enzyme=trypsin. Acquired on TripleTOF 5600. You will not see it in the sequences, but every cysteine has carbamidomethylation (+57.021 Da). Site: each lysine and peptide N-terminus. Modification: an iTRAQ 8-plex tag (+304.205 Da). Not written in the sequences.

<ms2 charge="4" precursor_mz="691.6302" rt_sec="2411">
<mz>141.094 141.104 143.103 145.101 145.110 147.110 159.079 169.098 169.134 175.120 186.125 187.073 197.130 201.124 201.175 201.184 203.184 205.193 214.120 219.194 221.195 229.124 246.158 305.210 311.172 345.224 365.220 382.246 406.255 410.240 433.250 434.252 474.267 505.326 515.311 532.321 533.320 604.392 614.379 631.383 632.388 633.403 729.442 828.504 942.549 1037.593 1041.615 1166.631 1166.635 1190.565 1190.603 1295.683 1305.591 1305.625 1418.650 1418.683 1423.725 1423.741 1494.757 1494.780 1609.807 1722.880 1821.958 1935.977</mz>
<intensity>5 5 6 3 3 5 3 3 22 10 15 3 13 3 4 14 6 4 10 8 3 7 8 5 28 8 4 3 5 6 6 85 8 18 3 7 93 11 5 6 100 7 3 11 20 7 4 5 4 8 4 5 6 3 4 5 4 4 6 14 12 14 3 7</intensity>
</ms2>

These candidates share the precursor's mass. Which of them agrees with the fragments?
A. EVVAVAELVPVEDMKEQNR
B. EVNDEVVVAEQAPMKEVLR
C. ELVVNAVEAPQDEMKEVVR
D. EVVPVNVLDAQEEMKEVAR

D

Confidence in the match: 0.99
Fragment ions:
632.39 b3
533.32 b2
434.25 b1
311.17 internal-PVN
942.55 b6
505.33 a2
1494.78 y10
1722.88 y12
1609.81 y11
604.39 a3
828.50 b5
175.12 y1
474.27 y4
345.22 y3
246.16 y2
229.12 y4-NH3^2
1037.59 y6
1935.98 y14
410.24 internal-VPVN
1295.68 y8
614.38 b3-H2O
305.21 tag ion
406.26 a1
1041.62 b7
1423.74 y9
1166.64 y7
515.31 b2-H2O
729.44 b4
1821.96 y13